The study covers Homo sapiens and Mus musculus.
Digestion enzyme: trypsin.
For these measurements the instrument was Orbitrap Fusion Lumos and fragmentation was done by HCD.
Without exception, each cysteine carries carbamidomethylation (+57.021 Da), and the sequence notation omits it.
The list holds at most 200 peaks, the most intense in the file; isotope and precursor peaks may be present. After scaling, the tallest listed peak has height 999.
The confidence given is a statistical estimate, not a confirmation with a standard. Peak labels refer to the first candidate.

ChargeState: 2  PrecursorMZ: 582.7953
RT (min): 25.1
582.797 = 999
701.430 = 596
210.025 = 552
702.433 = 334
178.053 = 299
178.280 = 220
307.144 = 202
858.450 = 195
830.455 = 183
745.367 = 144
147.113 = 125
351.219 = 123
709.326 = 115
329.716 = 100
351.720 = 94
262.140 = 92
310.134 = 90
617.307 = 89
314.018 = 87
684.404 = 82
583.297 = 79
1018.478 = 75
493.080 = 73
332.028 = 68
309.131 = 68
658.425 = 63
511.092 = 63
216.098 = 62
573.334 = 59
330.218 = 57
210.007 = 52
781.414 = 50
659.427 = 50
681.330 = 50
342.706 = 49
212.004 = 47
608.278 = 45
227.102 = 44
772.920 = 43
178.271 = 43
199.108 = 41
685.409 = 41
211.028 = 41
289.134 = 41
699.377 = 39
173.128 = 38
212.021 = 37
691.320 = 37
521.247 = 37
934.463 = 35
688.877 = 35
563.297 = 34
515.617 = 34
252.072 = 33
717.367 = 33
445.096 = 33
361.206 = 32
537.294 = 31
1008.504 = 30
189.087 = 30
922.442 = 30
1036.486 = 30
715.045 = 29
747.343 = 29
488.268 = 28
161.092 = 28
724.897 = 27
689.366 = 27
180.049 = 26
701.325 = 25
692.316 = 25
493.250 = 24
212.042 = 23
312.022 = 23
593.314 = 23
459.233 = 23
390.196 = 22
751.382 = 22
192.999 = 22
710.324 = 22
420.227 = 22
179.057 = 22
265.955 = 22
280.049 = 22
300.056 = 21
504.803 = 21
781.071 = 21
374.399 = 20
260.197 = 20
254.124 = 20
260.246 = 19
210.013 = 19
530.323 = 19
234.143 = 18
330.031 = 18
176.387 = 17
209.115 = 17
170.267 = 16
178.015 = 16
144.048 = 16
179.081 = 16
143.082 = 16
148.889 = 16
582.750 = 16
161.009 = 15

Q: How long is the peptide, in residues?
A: 9 residues long.

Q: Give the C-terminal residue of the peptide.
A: Lysine (K)

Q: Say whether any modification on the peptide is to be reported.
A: No modifications to list.

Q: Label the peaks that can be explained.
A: 147.11 (y1 +K) | 307.14 (y2 +C) | 420.23 (y3 +I) | 488.27 (b4) | 617.31 (b5 +E) | 745.37 (b6 +Q) | 858.45 (b7 +I) | 1018.48 (b8 +C) | 289.13 (y2-H2O) | 717.37 (a6) | 830.46 (a7) | 582.80 (precursor++) | 583.30 (precursor++ isotope)

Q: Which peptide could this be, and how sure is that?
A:
1) RLSMEQICK (high, 98%)

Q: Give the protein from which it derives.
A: Serine/threonine-protein kinase SIK3 (SIK3, Q9Y2K2, Homo sapiens), residues 305 to 313.

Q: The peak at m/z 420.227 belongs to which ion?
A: Peak at m/z 420.227, assigned y3: the last 3 residues (ICK), charge 1+.

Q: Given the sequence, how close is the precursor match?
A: Referenced to the computed m/z of 582.7968, the error is -2.6 ppm.

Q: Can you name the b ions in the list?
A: b4, b5, b6, b7 and b8.